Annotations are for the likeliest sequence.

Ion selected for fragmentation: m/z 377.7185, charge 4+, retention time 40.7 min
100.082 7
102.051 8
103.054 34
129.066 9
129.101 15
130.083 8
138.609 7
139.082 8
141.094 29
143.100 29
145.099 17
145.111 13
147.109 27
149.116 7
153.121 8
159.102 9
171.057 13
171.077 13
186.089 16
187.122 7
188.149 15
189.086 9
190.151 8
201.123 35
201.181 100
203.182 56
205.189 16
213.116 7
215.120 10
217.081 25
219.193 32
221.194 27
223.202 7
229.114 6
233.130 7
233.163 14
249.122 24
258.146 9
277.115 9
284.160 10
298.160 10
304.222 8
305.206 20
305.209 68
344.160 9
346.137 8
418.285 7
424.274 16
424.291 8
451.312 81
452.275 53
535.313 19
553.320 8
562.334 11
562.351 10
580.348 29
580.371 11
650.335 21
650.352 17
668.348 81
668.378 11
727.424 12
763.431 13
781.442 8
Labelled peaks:
451.312 y1 +K(+304.21)
580.348 y2 +E
727.424 y3 +F
452.275 b1 +(+304.21)-F
553.320 b2 +T
668.348 b3 +D
781.442 b4 +L
562.351 y2-H2O
535.313 b2-H2O
650.352 b3-H2O
763.431 b4-H2O
424.291 a1
305.209 intact tag
Proposed peptide: (+304.21)-FTDLFEK(+304.21)
Posterior probability: 99%
Modified residues: an iTRAQ 8-plex tag on the N-terminus and an iTRAQ 8-plex tag on K7
Elemental formula: C57[13C]14H110N14[15N]2O19
Calculated mass: 1506.8544 Da
Precursor mass error: -6.3 ppm
Matched intensity: 33%
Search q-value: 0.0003
Neutral mass: 1506.845 Da
Order not shown by the fragments: none

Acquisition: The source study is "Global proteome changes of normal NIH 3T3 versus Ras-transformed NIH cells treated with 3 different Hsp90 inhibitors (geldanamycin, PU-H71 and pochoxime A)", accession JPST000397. Taxonomy: Mus musculus. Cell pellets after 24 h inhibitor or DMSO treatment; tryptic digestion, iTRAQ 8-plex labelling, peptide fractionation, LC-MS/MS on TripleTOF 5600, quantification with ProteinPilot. Sample details: material: cultured fibroblast cells; time: 24 h treatment; medium: DMEM with 10% fetal bovine serum; mixed in run: normal NIH-3T3 and Ras-transformed NIH-3T3 cells treated with vehicle (DMSO), geldanamycin, PU-H71 or pochoxime A. Protein cleavage by trypsin. The measurements were made on TripleTOF 5600.